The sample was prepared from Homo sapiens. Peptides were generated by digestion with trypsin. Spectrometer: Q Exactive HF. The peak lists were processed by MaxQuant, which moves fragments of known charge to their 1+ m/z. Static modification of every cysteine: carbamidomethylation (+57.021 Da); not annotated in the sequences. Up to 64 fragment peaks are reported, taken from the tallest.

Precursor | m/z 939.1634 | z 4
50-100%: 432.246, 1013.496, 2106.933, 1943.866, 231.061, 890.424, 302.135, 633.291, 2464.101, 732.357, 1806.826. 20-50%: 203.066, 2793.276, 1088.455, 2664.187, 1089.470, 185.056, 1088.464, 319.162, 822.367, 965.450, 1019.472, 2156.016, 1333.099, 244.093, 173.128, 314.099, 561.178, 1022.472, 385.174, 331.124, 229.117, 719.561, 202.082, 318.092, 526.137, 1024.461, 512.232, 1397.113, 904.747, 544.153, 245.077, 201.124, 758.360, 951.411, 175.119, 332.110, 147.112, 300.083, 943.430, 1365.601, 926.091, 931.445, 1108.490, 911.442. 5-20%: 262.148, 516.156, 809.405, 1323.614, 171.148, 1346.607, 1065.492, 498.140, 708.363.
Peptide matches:
1) DDSNESDVVESLDEIYHTGTFAQIHEM(+15.99)QDLGDK (prob. 90%)
Modified residues: oxidation on M27
Elemental formula: C157H237N41O64S
Precursor error: -0.7 ppm
Explained intensity: 57%
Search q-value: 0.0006
From protein: Lon protease homolog, mitochondrial (LONP1, P36776)
Location: 171-203
Observed mass: 3752.624 Da
Residues whose order the peaks leave open: N4-E5, S6-V9, S11-L12, D13-I15, T18-I24, M27-D29, G31-D32
Matched peaks:
432.246	y4
2106.933	y18
1943.866	y17
231.061	b2
302.135	y3-NH3
2464.101	y21
1806.826	y16
203.066	a2
2793.276	y24
2664.187	y23
1089.470	y9 isotope
1088.464	y9
319.162	y3
822.367	y7
244.093	int NE
173.128	int SL-CO
314.099	int ESD-H2O
561.178	b5
331.124	int SNE
229.117	int VE
202.082	int SN
318.092	b3
1024.461	y9-CH4SO
1397.113	y24 2+
544.153	b5-NH3
245.077	int DE
201.124	int SL
758.360	y7-CH4SO
951.411	y8
332.110	int ESD
147.112	y1
300.083	b3-H2O
1323.614	y23-H2O 2+